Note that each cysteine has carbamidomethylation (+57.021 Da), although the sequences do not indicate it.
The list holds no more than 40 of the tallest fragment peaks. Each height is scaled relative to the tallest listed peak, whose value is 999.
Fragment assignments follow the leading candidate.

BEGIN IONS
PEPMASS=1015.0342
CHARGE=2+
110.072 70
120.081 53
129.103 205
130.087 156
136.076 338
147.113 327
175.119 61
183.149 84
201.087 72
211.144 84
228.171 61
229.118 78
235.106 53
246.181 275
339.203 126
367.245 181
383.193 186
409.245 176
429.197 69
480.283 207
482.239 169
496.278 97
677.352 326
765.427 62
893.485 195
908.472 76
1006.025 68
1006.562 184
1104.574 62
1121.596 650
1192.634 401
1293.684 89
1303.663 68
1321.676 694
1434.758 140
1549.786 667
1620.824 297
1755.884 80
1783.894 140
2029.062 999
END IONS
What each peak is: 147.113 (y1 +K) | 246.181 (y2 +V) | 409.245 (y3 +Y) | 480.283 (y4 +A) | 908.472 (y8) | 367.245 (b3 +RPI) | 765.427 (b7) | 893.485 (b8 +Q) | 1006.562 (b9 +L) | 1121.596 (b10 +D) | 1192.634 (b11 +A) | 1321.676 (b12 +E) | 1434.758 (b13 +L) | 1549.786 (b14 +D) | 1620.824 (b15 +A) | 1783.894 (b16 +Y) | 129.103 (y1-H2O) | 130.087 (y1-NH3) | 228.171 (y2-H2O) | 1104.574 (b10-NH3) | 1303.663 (b12-H2O) | 1293.684 (a12) | 1755.884 (a16) | 1006.025 (p-H2O^2) | 2029.062 (p) | 183.149 (internal PI-CO) | 201.087 (internal AE) | 211.144 (internal PI) | 229.118 (internal LD) | 235.106 (internal AY) | 429.197 (internal LDAE) | 136.076 (immonium Y)
Best candidate: RPIPTAEQLDAELDAYVK
Probability: 99%
Modifications: none | Elemental formula: C90H145N23O30 | Intensity explained: 87% | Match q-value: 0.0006 | Neutral mass: 2028.054 Da

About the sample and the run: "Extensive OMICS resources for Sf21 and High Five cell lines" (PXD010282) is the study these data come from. Organisms in this study: Spodoptera frugiperda and Trichoplusia ni. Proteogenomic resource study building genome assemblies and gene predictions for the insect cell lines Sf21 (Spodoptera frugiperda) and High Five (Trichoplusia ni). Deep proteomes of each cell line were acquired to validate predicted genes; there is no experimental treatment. Recorded for this sample: strain: Sf21; material: cells; extract: tryptic peptides, high pH reversed-phase prefractionated; method: MaxQuant Andromeda peak list, HCD FTMS. The proteins had been digested by trypsin. Peaks come from MaxQuant's processed lists, in which most multiply charged fragments are given as 1+.